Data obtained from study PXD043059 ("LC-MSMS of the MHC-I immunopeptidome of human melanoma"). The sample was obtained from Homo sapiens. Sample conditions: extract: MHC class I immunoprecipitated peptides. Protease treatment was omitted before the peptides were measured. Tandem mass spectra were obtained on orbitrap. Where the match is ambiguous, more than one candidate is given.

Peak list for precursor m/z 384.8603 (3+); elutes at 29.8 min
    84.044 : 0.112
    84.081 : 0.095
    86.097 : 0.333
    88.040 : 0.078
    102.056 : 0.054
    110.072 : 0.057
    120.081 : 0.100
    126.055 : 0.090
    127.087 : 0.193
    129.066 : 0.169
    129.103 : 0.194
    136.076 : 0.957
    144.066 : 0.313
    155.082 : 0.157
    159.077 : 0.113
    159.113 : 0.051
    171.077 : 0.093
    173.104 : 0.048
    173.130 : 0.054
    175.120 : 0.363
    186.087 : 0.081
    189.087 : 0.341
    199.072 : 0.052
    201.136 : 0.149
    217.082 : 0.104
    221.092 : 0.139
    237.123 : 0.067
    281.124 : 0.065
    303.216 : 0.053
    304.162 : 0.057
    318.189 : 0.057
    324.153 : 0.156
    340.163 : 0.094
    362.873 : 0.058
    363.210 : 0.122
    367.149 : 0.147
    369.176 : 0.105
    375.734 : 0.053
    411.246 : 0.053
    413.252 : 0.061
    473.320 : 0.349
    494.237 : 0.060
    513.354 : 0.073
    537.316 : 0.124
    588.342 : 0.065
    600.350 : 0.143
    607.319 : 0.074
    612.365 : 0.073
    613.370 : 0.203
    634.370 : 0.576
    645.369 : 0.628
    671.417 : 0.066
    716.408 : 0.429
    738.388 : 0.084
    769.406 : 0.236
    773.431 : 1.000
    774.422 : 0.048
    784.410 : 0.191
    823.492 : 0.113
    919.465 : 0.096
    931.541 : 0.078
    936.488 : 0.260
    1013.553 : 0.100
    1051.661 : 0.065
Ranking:
1. DTYGAGDGLKR - very strong, 99%
Formula: C48H77N15O18
Theoretical neutral mass: 1151.5571 Da
Precursor error: +1.7 ppm
Share of listed intensity explained: 52%
Cleavages seen: 8 of 10
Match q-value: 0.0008
Source protein: IQ motif and SEC7 domain-containing protein 2 (IQSEC2, Q5JU85)
Protein positions: 1127-1137
Neutral mass: 1151.559 Da
Identified fragments:
84.081 Imm-K-NH3
86.097 Imm-L/I
88.040 a1
129.066 internal-GA
136.076 Imm-Y
175.120 y1
186.087 internal-GAG
189.087 a2
199.072 b2-H2O
217.082 b2
221.092 internal-YG
303.216 y2
473.320 y4
588.342 y5
645.369 y6
716.408 y7
773.431 y8
919.465 y9-NH3
936.488 y9